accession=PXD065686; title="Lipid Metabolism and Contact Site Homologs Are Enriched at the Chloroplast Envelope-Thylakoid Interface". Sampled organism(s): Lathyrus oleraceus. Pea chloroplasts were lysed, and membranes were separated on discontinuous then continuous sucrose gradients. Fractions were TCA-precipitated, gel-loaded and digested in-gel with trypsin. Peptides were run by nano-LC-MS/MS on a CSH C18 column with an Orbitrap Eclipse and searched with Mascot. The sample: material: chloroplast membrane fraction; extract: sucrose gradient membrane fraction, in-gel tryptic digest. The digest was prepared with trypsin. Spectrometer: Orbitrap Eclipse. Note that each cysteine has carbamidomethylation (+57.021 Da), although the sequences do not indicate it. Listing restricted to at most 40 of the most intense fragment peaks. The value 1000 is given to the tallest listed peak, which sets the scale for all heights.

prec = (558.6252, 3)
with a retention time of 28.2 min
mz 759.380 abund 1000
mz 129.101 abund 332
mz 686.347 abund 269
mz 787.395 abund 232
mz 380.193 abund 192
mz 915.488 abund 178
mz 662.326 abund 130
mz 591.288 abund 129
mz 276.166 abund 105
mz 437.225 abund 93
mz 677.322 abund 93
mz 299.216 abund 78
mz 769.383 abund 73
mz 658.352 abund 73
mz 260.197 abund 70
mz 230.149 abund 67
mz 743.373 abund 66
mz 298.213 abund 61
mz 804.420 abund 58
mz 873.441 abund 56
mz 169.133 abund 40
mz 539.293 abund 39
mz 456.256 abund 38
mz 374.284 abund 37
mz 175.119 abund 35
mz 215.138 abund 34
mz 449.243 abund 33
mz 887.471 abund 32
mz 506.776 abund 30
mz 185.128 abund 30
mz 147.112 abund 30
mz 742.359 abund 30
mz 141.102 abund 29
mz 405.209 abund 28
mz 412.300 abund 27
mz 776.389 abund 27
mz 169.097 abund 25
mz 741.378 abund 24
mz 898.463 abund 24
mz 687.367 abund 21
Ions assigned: 759.380 y6, 686.347 b6, 787.395 b7, 380.193 y6++, 915.488 b8, 662.326 y5, 591.288 y4, 276.166 y2, 769.383 b7-H2O, 658.352 a6, 230.149 TK internal, 539.293 b5-H2O, 456.256 b4, 175.119 y1, 449.243 b8-H2O++, 887.471 y7, 506.776 b9++, 185.128 IA internal, 141.102 PA-CO internal, 405.209 y3, 169.097 PA internal, 898.463 b8-NH3
Suggested sequence: RDIATETKPAWETR (near certain)
PTMs: none; Formula: C72H116N22O24; Monoisotopic mass: 1672.8533 Da; Mass error: +0.3 ppm; Matched intensity: 70%; Organism: Pisum sativum; Neutral mass: 1672.854 Da; Residues the ladder does not order: R1-A4, T5-E6